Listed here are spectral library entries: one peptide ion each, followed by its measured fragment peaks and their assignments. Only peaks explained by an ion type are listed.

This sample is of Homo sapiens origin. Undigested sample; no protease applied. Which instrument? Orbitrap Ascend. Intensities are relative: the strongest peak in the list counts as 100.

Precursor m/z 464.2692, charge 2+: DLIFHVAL
201.1236(100) = a2
398.2189(33) = internal-IFH
699.4194(25) = y6
497.2875(23) = internal-IFHV
285.1349(22) = internal-FH
384.2033(21) = internal-FHV
586.3353(18) = y5
229.1184(13) = b2
439.2664(10) = y4
455.2403(8) = internal-FHVA
237.1348(8) = internal-HV
725.3979(7) = b6
626.3304(6) = b5
796.4354(5) = b7
110.0714(5) = imm(H)
132.1020(4) = y1
209.1400(4) = internal-HV-CO
203.1390(3) = y2
308.1721(2) = internal-HVA
697.4008(2) = a6
257.1395(2) = internal-FH-CO
342.2031(2) = b3
598.3365(2) = a5
778.4268(1) = b7-H2O
Match confidence: confident

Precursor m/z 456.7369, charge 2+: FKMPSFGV
120.0808(100) = imm(F)
637.3013(72) = y6
175.1078(54) = y2
765.3998(50) = y7
506.2607(49) = y5
276.1710(36) = b2
619.2905(32) = y6-H2O
407.2115(23) = b3
738.3647(23) = b6
795.3899(19) = b7
591.2974(18) = b5
322.1763(15) = y3
118.0866(15) = y1
316.1330(12) = internal-MPS
720.3576(12) = b6-H2O
573.2831(12) = b5-H2O
157.0977(11) = y2-H2O
463.2030(10) = internal-MPSF
298.1221(9) = internal-MPS-H2O
390.1866(8) = b3-NH3
332.1598(8) = internal-PSF
304.1666(7) = y3-H2O
Match confidence: confident

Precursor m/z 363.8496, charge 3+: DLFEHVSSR
120.0808(100) = imm(F)
448.2520(71) = y4
349.1826(48) = y3
293.1593(47) = y5++
110.0713(42) = imm(H)
585.3111(34) = y5
431.2159(32) = y7++
175.1190(28) = y1
348.6756(27) = y6-H2O++
Match confidence: confident

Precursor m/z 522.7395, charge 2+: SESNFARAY
828.4009(100) = y7
136.0758(49) = imm(Y)
189.0872(32) = a2
480.2562(25) = y4
217.0822(23) = b2
627.3261(20) = y5
741.3671(18) = y6
489.2540(13) = internal-NFAR
409.2193(10) = y3
182.0815(10) = y1
120.0810(8) = imm(F)
863.3956(6) = b8
811.3754(5) = y7-NH3
792.3623(4) = b7
304.1145(4) = b3
513.7320(3) = parent-H2O++
199.0717(3) = b2-H2O
Match confidence: confident